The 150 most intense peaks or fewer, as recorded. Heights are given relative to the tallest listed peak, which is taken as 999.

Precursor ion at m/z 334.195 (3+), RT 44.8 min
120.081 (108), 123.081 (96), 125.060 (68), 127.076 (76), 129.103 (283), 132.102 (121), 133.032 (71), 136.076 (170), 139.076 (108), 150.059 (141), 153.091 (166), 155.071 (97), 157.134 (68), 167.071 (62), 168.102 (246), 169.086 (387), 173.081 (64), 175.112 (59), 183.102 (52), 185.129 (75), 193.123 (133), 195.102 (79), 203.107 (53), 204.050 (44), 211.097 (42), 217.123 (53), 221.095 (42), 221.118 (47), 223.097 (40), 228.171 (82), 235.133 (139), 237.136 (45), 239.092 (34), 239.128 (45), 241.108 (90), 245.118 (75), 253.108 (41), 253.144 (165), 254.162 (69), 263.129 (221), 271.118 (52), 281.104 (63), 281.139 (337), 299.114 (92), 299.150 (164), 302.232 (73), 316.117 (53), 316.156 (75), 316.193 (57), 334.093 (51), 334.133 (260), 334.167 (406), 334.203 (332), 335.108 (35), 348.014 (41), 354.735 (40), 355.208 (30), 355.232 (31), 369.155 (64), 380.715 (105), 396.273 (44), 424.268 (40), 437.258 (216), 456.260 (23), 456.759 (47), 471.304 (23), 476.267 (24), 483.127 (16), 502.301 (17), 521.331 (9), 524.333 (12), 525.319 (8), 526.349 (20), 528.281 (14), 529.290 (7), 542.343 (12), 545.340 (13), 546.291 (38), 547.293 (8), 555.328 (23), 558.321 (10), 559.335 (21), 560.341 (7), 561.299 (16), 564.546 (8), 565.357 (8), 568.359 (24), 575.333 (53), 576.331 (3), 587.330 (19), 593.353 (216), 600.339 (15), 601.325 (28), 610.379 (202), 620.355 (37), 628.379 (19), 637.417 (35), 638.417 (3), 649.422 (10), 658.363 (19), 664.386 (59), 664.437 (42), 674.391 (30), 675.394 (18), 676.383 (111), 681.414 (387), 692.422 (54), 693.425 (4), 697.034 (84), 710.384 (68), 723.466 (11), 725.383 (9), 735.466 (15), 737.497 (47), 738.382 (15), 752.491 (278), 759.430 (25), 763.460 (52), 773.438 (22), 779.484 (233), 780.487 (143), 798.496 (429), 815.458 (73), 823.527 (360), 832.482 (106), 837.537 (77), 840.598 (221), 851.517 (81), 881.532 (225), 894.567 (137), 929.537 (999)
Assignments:
150.059 → y1
221.095 → y2
355.208 → int. PRT
456.260 → y8-H2O++
456.759 → y8-NH3++
476.267 → y4
525.319 → b5
575.333 → y5
576.331 → y5 isotope
610.379 → int. PRTVR
658.363 → y6-H2O
664.386 → b6-NH3
676.383 → y6
681.414 → b6
763.460 → b7-NH3
815.458 → y7-NH3
823.527 → a8
832.482 → y7
851.517 → b8
929.537 → y8
Peptide candidates:
- APRTVRVAM	0.99
Modifications: none
Elemental formula: C42H77N15O11S
Neutral mass: 999.563 Da
Stretches of unproven order: none

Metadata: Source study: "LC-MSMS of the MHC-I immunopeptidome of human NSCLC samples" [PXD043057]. The biological source of the sample is Homo sapiens. Sample conditions: material: lung tumor tissue; clinical group: non-small cell lung carcinoma; extract: MHC class I immunoprecipitation (W6/32), eluted peptides. No protease was added before measurement. Acquired on orbitrap.